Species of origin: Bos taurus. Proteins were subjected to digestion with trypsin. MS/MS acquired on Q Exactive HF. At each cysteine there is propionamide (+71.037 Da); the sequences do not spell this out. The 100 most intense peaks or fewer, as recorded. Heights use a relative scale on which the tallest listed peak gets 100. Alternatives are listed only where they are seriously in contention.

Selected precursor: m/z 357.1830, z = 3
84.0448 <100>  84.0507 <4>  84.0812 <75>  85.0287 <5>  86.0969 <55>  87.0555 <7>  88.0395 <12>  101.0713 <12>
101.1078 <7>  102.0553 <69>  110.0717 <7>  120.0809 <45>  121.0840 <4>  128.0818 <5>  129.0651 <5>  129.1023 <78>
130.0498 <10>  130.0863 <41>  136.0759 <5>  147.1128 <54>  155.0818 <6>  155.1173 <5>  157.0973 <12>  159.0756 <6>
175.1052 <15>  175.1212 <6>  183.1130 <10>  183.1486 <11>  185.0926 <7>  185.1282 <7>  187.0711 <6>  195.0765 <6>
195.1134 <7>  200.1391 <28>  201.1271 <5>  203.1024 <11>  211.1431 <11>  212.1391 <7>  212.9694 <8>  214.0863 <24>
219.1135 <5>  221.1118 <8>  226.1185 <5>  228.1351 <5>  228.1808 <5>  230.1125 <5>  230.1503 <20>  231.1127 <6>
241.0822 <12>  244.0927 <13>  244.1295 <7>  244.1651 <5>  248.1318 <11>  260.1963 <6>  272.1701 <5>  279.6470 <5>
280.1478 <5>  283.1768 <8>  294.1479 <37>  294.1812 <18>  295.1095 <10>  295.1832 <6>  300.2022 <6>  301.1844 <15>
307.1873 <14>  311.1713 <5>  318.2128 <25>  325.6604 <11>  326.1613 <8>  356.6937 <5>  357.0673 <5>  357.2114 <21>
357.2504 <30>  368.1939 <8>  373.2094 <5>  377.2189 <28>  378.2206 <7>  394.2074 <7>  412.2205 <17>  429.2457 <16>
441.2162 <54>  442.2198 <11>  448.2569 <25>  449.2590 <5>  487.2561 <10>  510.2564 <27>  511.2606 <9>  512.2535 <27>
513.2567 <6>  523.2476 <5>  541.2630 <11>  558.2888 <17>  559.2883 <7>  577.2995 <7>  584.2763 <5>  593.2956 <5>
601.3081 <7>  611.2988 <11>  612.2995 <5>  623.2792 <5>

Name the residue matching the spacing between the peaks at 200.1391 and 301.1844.
Difference 101.0453, in line with threonine (T) (residue mass 101.0477).

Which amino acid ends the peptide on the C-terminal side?
Lysine, K.

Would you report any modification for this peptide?
Yes. Modification list: oxidation on M8.

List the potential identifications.
  KATQEAFM(ox)K (confidence 0.99)

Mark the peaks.
84.0448 [immonium E-H2O] | 129.1023 [y1-H2O] | 84.0812 [immonium K-NH3] | 102.0553 [immonium E] | 147.1128 [y1] | 441.2162 [y3] | 120.0809 [immonium F] | 130.0863 [y1-NH3] | 294.1479 [y2] | 200.1391 [b2] | 377.2189 [y3-CH4SO] | 512.2535 [y4] | 448.2569 [y4-CH4SO] | 230.1503 [y2-CH4SO] | 558.2888 [b5] | 412.2205 [b4-NH3] | 429.2457 [b4] | 301.1844 [b3] | 101.0713 [immonium Q] | 442.2198 [y3+i] | 541.2630 [b5-NH3] | 183.1130 [b2-NH3] | 221.1118 [y3^2] | 283.1768 [b3-H2O] | 378.2206 [y3-CH4SO+i] | 577.2995 [y5-CH4SO] | 559.2883 [b5+i] | 101.1078 [a1] | 513.2567 [y4+i] | 279.6470 [b5^2] | 449.2590 [y4-CH4SO+i] | 623.2792 [y5-H2O] | 121.0840 [immonium F+i]

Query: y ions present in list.
y1, y2, y3 and y4.

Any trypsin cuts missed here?
It contains 1, located after K1.